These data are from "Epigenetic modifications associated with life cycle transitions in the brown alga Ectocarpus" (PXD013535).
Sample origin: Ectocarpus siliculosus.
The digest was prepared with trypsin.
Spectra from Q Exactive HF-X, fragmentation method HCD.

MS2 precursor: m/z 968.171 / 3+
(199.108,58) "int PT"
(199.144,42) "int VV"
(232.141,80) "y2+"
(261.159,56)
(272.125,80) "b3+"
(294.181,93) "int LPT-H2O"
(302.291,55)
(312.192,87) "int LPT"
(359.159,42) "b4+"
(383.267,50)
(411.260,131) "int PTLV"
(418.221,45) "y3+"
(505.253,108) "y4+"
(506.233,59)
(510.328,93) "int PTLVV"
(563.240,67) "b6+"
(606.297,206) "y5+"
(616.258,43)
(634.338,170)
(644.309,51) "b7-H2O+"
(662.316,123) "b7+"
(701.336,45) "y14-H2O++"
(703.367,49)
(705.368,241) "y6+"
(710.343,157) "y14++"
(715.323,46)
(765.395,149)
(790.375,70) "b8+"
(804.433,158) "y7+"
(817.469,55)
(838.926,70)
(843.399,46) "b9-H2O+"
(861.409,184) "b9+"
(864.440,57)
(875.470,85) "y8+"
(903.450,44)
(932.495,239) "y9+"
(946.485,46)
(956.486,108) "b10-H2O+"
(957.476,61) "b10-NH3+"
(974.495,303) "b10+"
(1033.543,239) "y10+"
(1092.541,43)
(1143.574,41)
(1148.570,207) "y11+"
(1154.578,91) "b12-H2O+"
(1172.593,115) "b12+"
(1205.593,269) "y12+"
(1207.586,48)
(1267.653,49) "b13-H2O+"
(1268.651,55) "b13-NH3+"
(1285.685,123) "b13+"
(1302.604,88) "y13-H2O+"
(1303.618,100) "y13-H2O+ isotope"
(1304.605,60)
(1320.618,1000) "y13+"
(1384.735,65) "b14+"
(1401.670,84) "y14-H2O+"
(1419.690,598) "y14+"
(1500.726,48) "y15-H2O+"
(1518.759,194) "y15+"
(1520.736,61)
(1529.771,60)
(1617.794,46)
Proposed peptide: AAESFGVQALPTLVVVN[+0.9840]GDTGAVVTSWGR, 99%
Formula: C129H204N34O42
Calculated mass: 2901.4872 Da
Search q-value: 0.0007
From protein: Thioredoxin domain-containing protein (Esi_0021_0053, D7FR43)
Residues the ladder does not order: A1-E3, F5-G6, P11-T12, G28-R29